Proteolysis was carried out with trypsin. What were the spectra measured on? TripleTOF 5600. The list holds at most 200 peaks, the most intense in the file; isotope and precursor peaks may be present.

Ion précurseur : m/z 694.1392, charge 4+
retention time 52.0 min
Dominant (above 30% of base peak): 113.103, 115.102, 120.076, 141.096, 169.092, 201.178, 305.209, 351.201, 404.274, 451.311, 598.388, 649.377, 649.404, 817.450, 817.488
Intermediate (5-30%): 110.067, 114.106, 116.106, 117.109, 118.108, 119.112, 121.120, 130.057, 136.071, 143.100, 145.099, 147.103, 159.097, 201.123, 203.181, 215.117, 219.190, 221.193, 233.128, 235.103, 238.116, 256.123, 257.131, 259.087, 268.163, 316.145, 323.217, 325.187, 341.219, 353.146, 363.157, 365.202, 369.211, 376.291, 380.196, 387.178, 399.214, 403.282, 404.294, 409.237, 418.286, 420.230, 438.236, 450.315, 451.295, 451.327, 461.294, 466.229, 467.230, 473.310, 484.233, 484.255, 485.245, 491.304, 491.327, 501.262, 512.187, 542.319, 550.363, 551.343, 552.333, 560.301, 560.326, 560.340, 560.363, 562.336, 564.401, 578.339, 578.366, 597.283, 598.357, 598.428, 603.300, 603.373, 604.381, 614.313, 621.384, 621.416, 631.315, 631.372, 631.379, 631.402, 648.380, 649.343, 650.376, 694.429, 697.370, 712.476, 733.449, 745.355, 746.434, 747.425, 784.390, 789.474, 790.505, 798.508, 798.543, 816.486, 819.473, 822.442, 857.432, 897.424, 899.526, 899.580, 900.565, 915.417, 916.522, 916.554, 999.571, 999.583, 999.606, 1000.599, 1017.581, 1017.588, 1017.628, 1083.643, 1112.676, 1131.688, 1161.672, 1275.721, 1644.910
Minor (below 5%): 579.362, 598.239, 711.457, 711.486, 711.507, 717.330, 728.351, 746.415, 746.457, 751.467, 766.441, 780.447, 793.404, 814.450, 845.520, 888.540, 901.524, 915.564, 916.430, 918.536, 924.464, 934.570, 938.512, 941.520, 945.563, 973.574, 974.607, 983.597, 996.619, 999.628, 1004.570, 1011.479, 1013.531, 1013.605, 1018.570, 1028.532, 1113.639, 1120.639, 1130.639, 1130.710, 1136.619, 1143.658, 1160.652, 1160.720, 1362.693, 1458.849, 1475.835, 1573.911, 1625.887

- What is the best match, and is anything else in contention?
  * [iTRAQ8plex]-VSSAPAVTLPASLDFNTSIFK[iTRAQ8plex] (0.99)

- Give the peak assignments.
  * 113.103 = reporter ion
* 114.106 = reporter ion
* 115.102 = reporter ion
* 116.106 = reporter ion
* 117.109 = reporter ion
* 118.108 = reporter ion
* 119.112 = reporter ion
* 121.120 = reporter ion
* 268.163 = PAV internal
* 305.209 = cleaved tag
* 369.211 = PAVT internal
* 376.291 = a1+
* 404.274 = b1+
* 451.311 = y1+
* 473.310 = b2-H2O+
* 491.304 = b2+
* 560.340 = b3-H2O+
* 578.339 = b3+
* 598.388 = y2+
* 621.384 = a4+
* 631.372 = b4-H2O+
* 649.377 = b4+
* 650.376 = b4+ isotope
* 711.457 = y3+
* 746.434 = b5+
* 789.474 = a6+
* 798.508 = y4+
* 817.488 = b6+
* 822.442 = y12++
* 888.540 = a7+
* 916.554 = b7+
* 999.583 = b8-H2O+
* 1013.605 = y6+
* 1017.588 = b8+
* 1112.676 = b9-H2O+
* 1160.652 = y7+
* 1625.887 = y12-H2O+

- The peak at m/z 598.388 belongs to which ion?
  The ion y2+ gives the peak at m/z 598.388; it corresponds to the last 2 residues (FK), charge 1+.

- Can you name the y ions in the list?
  y1, y2, y3, y4, y6, y7 and y12.

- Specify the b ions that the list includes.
  b1, b2, b3, b4, b5, b6, b7 and b8.

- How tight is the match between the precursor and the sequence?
  From the calculated m/z, 694.1454, an error of -8.9 ppm follows.